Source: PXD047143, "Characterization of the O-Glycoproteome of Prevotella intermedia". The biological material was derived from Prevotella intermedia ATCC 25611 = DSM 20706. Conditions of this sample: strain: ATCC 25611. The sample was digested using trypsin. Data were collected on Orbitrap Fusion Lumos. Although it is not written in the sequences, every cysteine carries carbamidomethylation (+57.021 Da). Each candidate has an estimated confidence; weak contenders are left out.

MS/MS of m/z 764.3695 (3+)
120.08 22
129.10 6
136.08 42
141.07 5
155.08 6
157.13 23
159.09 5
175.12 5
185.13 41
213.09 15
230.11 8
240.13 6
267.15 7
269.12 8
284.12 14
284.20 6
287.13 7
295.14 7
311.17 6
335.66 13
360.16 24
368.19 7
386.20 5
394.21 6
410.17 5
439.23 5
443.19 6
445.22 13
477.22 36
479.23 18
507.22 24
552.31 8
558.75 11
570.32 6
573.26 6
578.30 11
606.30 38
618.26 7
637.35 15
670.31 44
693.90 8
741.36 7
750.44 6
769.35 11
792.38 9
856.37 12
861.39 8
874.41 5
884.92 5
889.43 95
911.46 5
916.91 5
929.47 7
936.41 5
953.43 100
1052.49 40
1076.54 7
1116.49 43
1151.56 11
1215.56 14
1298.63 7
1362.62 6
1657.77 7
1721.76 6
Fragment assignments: 175.12 y1 +R, 573.26 y4 +HNM(ox), 287.13 y4++, 670.31 y5 +P, 335.66 y5++, 856.37 y7 +GE, 953.43 y8 +P, 477.22 y8++, 1116.49 y9 +Y, 558.75 y9++, 1215.56 y10 +V, 1362.62 y11 +F, 1721.76 y14 +PDF, 861.39 y14++, 185.13 b2 +IA, 284.20 b3 +V, 570.32 b6 +GTQ, 929.47 b9 +PDF, 1076.54 b10 +F, 792.38 y7-CH4SO, 889.43 y8-CH4SO, 936.41 y8-NH3, 445.22 y8-CH4SO++, 1052.49 y9-CH4SO, 1151.56 y10-CH4SO, 1298.63 y11-CH4SO, 1657.77 y14-CH4SO, 916.91 y15-NH3++, 552.31 b6-H2O, 911.46 b9-H2O, 157.13 a2, 155.08 internal PG, 213.09 internal PD, 230.11 internal TQ, 267.15 internal FF-CO, 284.12 internal PGE, 295.14 internal FF, 360.16 internal PDF, 386.20 internal VGTQ, 394.21 internal FFV, 410.17 internal DFF, 507.22 internal PDFF, 769.35 internal PDFFVY, 120.08 Imm-F, 136.08 Imm-Y
Best match: IAVGTQPDFFVYPGEPHNM(ox)R 0.95
Elemental formula: C104H151N27O30S; Share of listed intensity explained: 82%; Cleavages seen: 11 of 19; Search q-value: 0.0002; Observed mass: 2290.087 Da